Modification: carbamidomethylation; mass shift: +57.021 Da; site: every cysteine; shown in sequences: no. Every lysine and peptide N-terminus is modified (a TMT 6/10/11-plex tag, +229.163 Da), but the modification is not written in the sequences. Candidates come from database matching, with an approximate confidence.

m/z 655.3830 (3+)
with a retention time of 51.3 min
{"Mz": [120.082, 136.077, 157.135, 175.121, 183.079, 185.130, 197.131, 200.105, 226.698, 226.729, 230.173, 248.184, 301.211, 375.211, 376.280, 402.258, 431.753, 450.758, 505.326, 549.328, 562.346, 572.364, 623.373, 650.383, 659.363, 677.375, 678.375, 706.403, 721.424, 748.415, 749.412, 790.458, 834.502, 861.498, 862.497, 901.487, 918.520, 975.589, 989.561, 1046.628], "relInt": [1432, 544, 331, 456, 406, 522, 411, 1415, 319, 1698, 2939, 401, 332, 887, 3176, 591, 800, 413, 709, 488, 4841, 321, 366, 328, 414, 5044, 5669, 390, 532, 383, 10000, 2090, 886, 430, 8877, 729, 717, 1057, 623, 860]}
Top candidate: ATFEALIAQLDGEK, high
Mods: only the fixed ones
Error: +12.2 ppm
Cleavages seen: 13 of 13
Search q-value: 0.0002
Neutral mass: 1963.127 Da
Order not shown by the fragments: none
Fragment matches: immonium F at 120.082, internal AL-CO at 157.135, internal AL at 185.130, internal AQ at 200.105, whole tag at 230.173, b1 at 301.211, y1 at 376.280, b2 at 402.258, y6-H2O++ at 450.758, y2 at 505.326, b3 at 549.328, y3 at 562.346, a4 at 650.383, y4-H2O at 659.363, y4 at 677.375, b4 at 678.375, a5 at 721.424, b5 at 749.412, y5 at 790.458, a6 at 834.502, b6 at 862.497, y6-NH3 at 901.487, y6 at 918.520, b7 at 975.589, y7 at 989.561, b8 at 1046.628

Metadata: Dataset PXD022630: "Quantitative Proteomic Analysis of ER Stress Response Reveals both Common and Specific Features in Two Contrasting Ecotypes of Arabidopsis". In terms of species, the sample is from Arabidopsis thaliana. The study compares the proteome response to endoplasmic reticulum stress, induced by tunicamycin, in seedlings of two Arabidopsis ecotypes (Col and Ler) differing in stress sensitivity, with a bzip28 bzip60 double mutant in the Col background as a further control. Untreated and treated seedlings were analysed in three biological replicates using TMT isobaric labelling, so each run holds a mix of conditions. Proteolytic enzyme: trypsin. Tandem mass spectra were obtained on Q Exactive by means of HCD fragmentation.